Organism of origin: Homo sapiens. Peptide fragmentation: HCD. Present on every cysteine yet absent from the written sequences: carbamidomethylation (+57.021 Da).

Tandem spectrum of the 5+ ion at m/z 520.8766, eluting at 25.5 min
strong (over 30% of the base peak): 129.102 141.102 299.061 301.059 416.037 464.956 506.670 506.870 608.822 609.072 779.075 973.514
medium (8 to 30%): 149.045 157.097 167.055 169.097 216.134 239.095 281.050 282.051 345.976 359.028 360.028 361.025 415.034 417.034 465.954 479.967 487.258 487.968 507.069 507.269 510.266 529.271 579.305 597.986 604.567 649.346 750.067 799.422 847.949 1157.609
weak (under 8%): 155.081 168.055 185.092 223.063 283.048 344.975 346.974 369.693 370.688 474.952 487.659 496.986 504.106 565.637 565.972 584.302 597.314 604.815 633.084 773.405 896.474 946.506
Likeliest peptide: APPSSSKPGPPPQSKPNSSFRPPQK - 0.90
Modified residues: none | Calculated mass: 2599.3507 Da | Mass error: -1.6 ppm | Cleavages seen: 10 of 24 | From protein: Serine/threonine-protein kinase PAK 6 (PAK6, Q9NQU5) | Residues: 272-296 | Species: Homo sapiens
Peak annotations:
* 129.10 = y1-H2O
* 141.10 = a2
* 169.10 = b2
* 487.26 = y23^5
* 506.67 = y24^5
* 506.87 = y24^5 isotope
* 507.07 = y24^5 2nd isotope
* 507.27 = y24^5 3rd isotope
* 565.64 = y15^3
* 565.97 = y15^3 isotope
* 579.31 = y10^2
* 584.30 = internal PPSSSK
* 597.99 = y16^3
* 649.35 = y18^3
* 750.07 = y21^3
* 779.08 = y22^3
* 799.42 = y14^2
* 847.95 = y15^2
* 896.47 = y16^2
* 946.51 = y8
* 973.51 = y18^2
* 1157.61 = y10